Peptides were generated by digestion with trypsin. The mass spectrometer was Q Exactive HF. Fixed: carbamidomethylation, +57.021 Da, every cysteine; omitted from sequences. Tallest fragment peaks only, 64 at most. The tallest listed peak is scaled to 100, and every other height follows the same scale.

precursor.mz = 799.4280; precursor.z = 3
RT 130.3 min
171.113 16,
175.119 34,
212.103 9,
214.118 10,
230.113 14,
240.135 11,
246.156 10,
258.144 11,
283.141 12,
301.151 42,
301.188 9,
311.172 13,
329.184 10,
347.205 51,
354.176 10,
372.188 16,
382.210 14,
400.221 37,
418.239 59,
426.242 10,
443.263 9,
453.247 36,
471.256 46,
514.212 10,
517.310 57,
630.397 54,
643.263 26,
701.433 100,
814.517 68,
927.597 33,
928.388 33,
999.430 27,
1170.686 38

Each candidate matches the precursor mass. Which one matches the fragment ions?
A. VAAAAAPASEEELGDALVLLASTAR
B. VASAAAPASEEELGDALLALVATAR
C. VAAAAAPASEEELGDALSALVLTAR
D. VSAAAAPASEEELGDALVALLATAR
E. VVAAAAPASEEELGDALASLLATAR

Choice B (VASAAAPASEEELGDALLALVATAR).

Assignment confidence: 99%
Peak labels:
b2+: 171.113
y1+: 175.119
internal-ASA-H2O: 212.103
internal-AAA: 214.118
internal-ASA: 230.113
b3-H2O+: 240.135
y2+: 246.156
b3+: 258.144
internal-ASAA: 301.151
a4+: 301.188
b4-H2O+: 311.172
b4+: 329.184
y3+: 347.205
b5-H2O+: 382.210
b5+: 400.221
y4+: 418.239
a6+: 443.263
b6-H2O+: 453.247
b6+: 471.256
internal-PASEE: 514.212
y5+: 517.310
y6+: 630.397
y7+: 701.433
y8+: 814.517
y9+: 927.597
y12+: 1170.686